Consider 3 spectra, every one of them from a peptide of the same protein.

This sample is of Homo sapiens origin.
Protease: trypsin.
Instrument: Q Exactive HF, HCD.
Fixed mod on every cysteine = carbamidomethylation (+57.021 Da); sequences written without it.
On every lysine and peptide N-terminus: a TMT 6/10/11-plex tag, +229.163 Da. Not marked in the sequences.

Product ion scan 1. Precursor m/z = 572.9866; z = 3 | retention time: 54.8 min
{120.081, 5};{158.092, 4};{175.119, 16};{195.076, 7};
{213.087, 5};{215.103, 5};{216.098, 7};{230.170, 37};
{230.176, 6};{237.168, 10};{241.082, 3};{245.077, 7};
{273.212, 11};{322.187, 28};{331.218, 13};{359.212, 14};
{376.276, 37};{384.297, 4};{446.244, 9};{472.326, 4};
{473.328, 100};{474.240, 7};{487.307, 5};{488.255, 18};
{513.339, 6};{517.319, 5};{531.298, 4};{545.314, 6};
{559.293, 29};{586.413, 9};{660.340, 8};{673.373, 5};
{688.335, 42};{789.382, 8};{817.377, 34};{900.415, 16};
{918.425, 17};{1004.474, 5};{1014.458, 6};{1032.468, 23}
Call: EEAEETNVLPK [very strong]
Ions assigned: internal TN = 216.10, intact tag = 230.17, y2²⁺ = 237.17, a1 = 331.22, b1 = 359.21, y1 = 376.28, y2 = 473.33, b2 = 488.26, a3 = 531.30, b3 = 559.29, y3 = 586.41, a4 = 660.34, b4 = 688.34, a5 = 789.38, b5 = 817.38, b6-H2O = 900.42, b6 = 918.43, a7 = 1004.47, b7-H2O = 1014.46, b7 = 1032.47

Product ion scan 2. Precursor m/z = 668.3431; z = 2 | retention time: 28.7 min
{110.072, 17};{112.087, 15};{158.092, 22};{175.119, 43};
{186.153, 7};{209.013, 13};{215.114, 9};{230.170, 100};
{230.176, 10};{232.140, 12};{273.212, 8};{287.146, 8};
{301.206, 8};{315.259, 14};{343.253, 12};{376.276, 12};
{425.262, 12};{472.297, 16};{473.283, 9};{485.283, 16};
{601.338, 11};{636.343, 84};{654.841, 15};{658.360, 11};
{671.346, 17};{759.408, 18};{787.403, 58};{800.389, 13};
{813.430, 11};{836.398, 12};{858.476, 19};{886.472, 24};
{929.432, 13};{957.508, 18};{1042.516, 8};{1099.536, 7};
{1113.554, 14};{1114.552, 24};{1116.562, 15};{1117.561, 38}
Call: LEEGEVAM(+15.99)GR [very strong]
Ions assigned: imm R-NH3 = 112.09, y1-NH3 = 158.09, y1 = 175.12, y2-NH3 = 215.11, intact tag = 230.17, y2 = 232.14, a1 = 315.26, b1 = 343.25, b2 = 472.30, y5-CH4SO = 485.28, b3 = 601.34, precursor-CH4SO²⁺ = 636.34, b4 = 658.36, y7-CH4SO = 671.35, a5 = 759.41, b5 = 787.40, y8-CH4SO = 800.39, a6 = 858.48, b6 = 886.47, y9-CH4SO = 929.43, b7 = 957.51

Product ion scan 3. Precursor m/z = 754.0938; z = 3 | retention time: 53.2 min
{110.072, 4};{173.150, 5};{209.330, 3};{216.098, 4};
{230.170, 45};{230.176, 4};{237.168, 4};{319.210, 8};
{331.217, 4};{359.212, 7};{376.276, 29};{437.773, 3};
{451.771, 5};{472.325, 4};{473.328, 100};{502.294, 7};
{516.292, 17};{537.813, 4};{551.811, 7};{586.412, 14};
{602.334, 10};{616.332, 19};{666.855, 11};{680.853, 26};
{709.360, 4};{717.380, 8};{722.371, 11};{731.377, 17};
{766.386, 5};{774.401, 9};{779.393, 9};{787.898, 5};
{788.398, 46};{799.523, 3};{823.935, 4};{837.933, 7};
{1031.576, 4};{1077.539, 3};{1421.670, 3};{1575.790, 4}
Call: EGKEEAEETNVLPK [very strong]
Ions assigned: internal TN = 216.10, intact tag = 230.17, y2²⁺ = 237.17, a1 = 331.22, b1 = 359.21, y1 = 376.28, b4²⁺ = 451.77, y2 = 473.33, b5²⁺ = 516.29, b6²⁺ = 551.81, y3 = 586.41, b7²⁺ = 616.33, b8²⁺ = 680.85, b9-H2O²⁺ = 722.37, b9²⁺ = 731.38, b10-H2O²⁺ = 779.39, b10²⁺ = 788.40, y5 = 799.52, b11²⁺ = 837.93, b5 = 1031.58, b10 = 1575.79

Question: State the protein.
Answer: Protein RRP5 homolog (PDCD11, Q14690).